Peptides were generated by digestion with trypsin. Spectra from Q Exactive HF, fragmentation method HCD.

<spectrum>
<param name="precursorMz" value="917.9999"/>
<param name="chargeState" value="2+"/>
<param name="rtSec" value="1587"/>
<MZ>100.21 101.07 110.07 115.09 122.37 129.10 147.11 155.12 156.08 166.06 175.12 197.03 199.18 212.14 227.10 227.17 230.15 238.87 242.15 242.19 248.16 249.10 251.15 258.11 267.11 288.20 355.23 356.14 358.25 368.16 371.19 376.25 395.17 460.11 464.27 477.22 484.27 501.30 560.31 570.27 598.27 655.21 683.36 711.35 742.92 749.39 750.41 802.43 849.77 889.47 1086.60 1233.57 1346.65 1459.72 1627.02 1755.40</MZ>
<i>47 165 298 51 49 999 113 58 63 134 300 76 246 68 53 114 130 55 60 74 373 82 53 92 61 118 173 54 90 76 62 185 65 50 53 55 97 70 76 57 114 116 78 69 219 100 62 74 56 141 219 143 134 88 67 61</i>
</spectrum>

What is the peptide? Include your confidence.
LIQEQHPEEELIKTK - very high, 99%

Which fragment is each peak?
immonium Q	101.07
immonium H	110.07
y1-H2O	129.10
y1	147.11
a2	199.18
b2	227.17
y2-H2O	230.15
y2	248.16
b3	355.23
int PEE	356.14
y3-H2O	358.25
int IQE	371.19
y3	376.25
int EQH	395.17
b4	484.27
int PEEEL	598.27
int PEEELI	711.35
b6	749.39
y9	1086.60
b10	1233.57
b11	1346.65
b12	1459.72

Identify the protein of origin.
Spectrin alpha chain, non-erythrocytic 1 (Sptan1, P16546), residues 215 to 229.